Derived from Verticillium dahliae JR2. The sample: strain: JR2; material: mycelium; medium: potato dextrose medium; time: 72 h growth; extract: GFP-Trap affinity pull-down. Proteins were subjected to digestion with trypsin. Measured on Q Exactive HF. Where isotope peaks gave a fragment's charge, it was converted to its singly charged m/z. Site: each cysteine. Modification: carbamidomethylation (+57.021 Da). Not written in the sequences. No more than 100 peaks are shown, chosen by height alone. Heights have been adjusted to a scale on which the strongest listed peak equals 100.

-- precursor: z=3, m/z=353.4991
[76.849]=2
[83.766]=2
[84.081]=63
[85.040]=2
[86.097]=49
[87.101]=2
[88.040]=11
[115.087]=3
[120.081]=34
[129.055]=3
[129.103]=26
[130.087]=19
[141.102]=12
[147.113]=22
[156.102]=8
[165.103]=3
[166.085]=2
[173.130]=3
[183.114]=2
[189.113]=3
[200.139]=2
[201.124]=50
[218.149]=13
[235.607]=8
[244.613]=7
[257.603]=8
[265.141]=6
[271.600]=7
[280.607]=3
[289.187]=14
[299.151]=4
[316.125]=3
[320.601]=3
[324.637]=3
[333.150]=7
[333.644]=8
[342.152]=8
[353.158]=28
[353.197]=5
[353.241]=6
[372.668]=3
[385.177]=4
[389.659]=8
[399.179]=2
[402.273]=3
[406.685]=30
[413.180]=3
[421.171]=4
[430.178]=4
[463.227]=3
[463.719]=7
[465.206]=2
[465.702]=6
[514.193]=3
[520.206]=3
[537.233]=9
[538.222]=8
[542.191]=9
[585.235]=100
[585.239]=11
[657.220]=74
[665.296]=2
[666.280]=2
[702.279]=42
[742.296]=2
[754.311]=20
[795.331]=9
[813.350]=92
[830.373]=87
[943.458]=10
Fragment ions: 147.113 y1 +K, 218.149 y2 +A, 289.187 y3 +A, 402.273 y4 +I, 342.152 y6^2 +QD[Cation:Ca], 830.373 y7 +F, 943.458 y8 +I, 657.220 b5, 129.103 y1-H2O, 130.087 y1-NH3, 200.139 y2-H2O, 537.233 y5-H2O, 538.222 y5-NH3, 665.296 y6-H2O, 666.280 y6-NH3, 333.150 y6-H2O^2, 333.644 y6-NH3^2, 813.350 y7-NH3, 406.685 y7-H2O^2, 463.227 y8-H2O^2, 463.719 y8-NH3^2, 88.040 a1, 201.124 a2, 542.191 int IFQD[Cation:Ca], 84.081 imm K-NH3, 86.097 imm L/I, 120.081 imm F, 87.101 imm L/I 13C
First choice: DIFQDIAAK with a calcium ion in place of two protons (+37.947 Da); the site is not settled
Probability correct: 0.90
Other possibilities: none
Observed mass: 1057.475 Da